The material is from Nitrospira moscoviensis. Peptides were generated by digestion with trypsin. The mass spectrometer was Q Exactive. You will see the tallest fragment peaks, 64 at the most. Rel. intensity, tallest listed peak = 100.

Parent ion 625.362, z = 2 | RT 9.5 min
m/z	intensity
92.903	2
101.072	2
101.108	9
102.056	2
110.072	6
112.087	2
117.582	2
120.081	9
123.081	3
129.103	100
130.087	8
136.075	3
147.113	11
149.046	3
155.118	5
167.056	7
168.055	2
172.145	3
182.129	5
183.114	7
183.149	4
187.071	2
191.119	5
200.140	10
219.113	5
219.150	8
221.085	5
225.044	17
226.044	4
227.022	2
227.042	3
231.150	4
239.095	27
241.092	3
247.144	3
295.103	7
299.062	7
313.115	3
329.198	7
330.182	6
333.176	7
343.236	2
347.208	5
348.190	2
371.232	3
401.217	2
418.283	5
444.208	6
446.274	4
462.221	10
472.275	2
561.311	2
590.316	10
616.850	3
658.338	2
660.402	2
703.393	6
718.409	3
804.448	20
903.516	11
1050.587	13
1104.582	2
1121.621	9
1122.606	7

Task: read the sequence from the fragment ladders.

Precursor m/z 625.362, charge 2+, neutral mass 1248.709 Da.

y ladder, starting at 19.018 for water plus a proton, read from the C-terminus:
y1 147.113: +128.095 = K
y? 333.176: +186.063 = perhaps W, or A + D, or E + G (order unknown)
y? 462.221: +129.045 = E
y? 590.316: +128.095 = K
y? 703.393: +113.077 = L/I
y? 804.448: +101.055 = T
y? 903.516: +99.068 = V
y? 1050.587: +147.071 = F
y? 1121.621: +71.034 = A
Mass difference, last y ion to MH+: 128.10 = K

The b series is read from the N-terminus and starts from a proton (1.007):
b2 200.140: +199.133 = perhaps A + K (order unknown)
b3 347.208: +147.068 = F
b4 446.274: +99.066 = V
b6 660.402: +214.128 = perhaps L/I + T (order unknown)

Combined: KAFVTLKE(186.063 Da)K. These steps give only the mass of each gap. I and L are not distinguished.

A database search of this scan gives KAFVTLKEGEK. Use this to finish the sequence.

186.063 Da is GE, whose residues add up to 186.064.
Total: 1248.708 Da calculated, 1248.709 Da from the precursor.

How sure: 0.99
What each peak is:
| m/z | ion |
|---|---|
| 147.113 | y1 |
| 333.176 | y3 |
| 462.221 | y4 |
| 590.316 | y5 |
| 703.393 | y6 |
| 804.448 | y7 |
| 903.516 | y8 |
| 1050.587 | y9 |
| 1121.621 | y10 |
| 561.311 | y10++ |
| 200.140 | b2 |
| 347.208 | b3 |
| 446.274 | b4 |
| 660.402 | b6 |
| 129.103 | y1-H2O |
| 130.087 | y1-NH3 |
| 444.208 | y4-H2O |
| 182.129 | b2-H2O |
| 183.114 | b2-NH3 |
| 329.198 | b3-H2O |
| 330.182 | b3-NH3 |
| 101.108 | a1 |
| 172.145 | a2 |
| 418.283 | a4 |
| 616.850 | precursor-NH3++ |
| 343.236 | int. TLK |
| 348.190 | int. FVT |
| 371.232 | int. LKE |
| 472.275 | int. TLKE |
| 102.056 | immonium E |
| 120.081 | immonium F |